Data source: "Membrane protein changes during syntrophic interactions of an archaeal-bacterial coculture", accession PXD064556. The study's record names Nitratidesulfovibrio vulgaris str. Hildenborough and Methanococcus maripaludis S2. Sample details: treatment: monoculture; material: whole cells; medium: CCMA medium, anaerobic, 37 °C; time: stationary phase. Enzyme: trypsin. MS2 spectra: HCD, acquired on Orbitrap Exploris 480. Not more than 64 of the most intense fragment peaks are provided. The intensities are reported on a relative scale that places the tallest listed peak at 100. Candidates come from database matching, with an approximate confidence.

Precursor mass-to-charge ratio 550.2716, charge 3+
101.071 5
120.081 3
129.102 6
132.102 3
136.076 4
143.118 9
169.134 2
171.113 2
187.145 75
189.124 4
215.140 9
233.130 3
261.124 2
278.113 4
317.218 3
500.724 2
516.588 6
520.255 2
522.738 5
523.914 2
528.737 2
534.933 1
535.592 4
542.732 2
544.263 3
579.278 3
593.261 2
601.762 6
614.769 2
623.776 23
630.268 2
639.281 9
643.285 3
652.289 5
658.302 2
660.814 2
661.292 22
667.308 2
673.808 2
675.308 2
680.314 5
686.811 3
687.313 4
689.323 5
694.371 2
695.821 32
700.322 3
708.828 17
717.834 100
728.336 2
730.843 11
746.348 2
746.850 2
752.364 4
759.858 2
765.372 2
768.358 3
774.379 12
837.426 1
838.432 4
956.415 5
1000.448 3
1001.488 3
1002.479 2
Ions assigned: {"132.102": "y1 +L", "189.124": "y2 +G", "317.218": "y3 +K", "522.738": "y9++", "579.278": "y10++ +I", "660.814": "y11++ +Y", "689.323": "y12++ +G", "717.834": "y13++ +G", "774.379": "y14++ +L", "516.588": "y14+++", "215.140": "b2 +TL", "730.843": "b13++", "171.113": "y2-H2O", "680.314": "y12-H2O++", "708.828": "y13-H2O++", "765.372": "y14-H2O++", "187.145": "a2", "544.263": "p-H2O+++", "278.113": "GGY internal", "120.081": "immonium F", "136.076": "immonium Y"}
Possible sequences:
1) TLGGYIPTNETFKGL with a calcium ion in place of two protons (+37.947 Da); the site is not settled	90%
Precursor neutral mass: 1647.793 Da